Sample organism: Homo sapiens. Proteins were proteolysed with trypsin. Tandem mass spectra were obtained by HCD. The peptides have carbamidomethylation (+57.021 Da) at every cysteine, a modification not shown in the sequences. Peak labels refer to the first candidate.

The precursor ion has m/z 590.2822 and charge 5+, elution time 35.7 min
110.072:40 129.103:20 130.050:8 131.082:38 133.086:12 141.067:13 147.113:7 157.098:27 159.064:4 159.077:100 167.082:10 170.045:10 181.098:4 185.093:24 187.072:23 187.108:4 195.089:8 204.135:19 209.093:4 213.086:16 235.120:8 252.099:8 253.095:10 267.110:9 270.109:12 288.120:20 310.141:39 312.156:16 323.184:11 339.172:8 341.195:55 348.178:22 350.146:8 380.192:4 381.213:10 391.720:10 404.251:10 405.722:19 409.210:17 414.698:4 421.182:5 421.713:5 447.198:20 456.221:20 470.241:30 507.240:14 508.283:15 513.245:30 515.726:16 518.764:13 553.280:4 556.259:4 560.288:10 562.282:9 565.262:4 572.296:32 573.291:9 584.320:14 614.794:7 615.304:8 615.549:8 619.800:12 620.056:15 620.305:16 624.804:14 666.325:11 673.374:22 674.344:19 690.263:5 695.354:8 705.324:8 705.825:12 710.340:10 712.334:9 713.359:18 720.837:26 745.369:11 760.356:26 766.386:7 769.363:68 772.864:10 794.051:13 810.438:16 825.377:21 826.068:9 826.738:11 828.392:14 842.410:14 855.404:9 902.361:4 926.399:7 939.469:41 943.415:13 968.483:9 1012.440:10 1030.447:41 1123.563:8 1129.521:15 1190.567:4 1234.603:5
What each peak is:
y(1) 147.113
y(2) 204.135
y(3) 341.195
y(4) 456.221
y(5) 584.320
y(6) 713.359
y(7) 828.392
y(7)++ 414.698
y(8) 943.415
y(9) 1030.447
y(9)++ 515.726
y(10) 1129.521
y(10)++ 565.262
y(11)++ 614.794
y(13)++ 720.837
y(14)++ 769.363
y(14)+++ 513.245
y(15)+++ 556.259
y(22)+++ 826.068
b(2) 159.077
b(3) 288.120
y(1)-H2O 129.103
y(2)-NH3 187.108
y(3)-H2O 323.184
y(6)-H2O 695.354
y(6)-H2O++ 348.178
y(9)-H2O 1012.440
y(14)-H2O++ 760.356
y(15)-NH3++ 825.377
b(2)-H2O 141.067
b(3)-H2O 270.109
b(10)-H2O++ 507.240
a(2) 131.082
int(PS-CO) 157.098
int(PS-H2O) 167.082
int(PS) 185.093
int(GE) 187.072
int(HG) 195.089
int(PD) 213.086
int(PH) 235.120
int(HD) 253.095
int(HE) 267.110
int(PPD) 310.141
int(PDV) 312.156
int(PHD) 350.146
int(LHE) 380.192
int(PPDV) 409.210
int(PPHD) 447.198
int(PPDVV) 508.283
int(PPHDI) 560.288
int(PPHDIL) 673.374
Imm-H 110.072
Best hit: TGEPSPPHDILHEPPDVVSDDEKDHGK (0.99)
Chemical formula: C126H191N35O47
Monoisotopic mass: 2946.3632 Da
Intensity explained: 66%
Protein's organism: Homo sapiens
Order not fixed by the main ion series: T1-G2, P4-S5, P6-H12, P15-D16